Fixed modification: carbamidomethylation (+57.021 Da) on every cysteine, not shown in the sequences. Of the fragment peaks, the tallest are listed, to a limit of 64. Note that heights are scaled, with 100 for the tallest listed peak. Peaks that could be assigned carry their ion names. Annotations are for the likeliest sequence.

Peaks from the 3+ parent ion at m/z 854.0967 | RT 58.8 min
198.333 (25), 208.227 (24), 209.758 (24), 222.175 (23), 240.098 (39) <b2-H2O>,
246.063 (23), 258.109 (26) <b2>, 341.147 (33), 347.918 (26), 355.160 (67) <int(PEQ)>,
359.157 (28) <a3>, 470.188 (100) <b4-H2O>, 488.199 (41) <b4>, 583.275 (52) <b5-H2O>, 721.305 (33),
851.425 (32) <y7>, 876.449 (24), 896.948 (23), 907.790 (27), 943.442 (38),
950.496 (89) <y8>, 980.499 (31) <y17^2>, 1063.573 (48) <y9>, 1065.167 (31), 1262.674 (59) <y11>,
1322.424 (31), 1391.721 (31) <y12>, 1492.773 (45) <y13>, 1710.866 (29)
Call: (ac)-SQETIPEQLTEAQIVSDVFLDR, high, 90%
PTMs: acetylation on the N-terminus
Elemental formula: C111H178N28O41
Theoretical neutral mass: 2559.2704 Da
Precursor mass error: -0.8 ppm
Explained intensity: 62%
Order taken from the database: S1-Q2, E3-T4, P6-L9, A12-Q13, S16-R22

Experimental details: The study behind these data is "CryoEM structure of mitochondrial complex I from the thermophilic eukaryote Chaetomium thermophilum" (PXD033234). The specimen is from Thermochaetoides thermophila. Purified complex I reduced with TCEP, alkylated with IAA, digested on S-Trap, C18 desalted; nanoLC on 50 cm C18 column, 45 min gradient, Orbitrap Fusion Lumos data-dependent HCD. Conditions of this sample: material: purified mitochondrial complex I. Proteins were proteolysed with trypsin. Instrument: Orbitrap Fusion Lumos, HCD.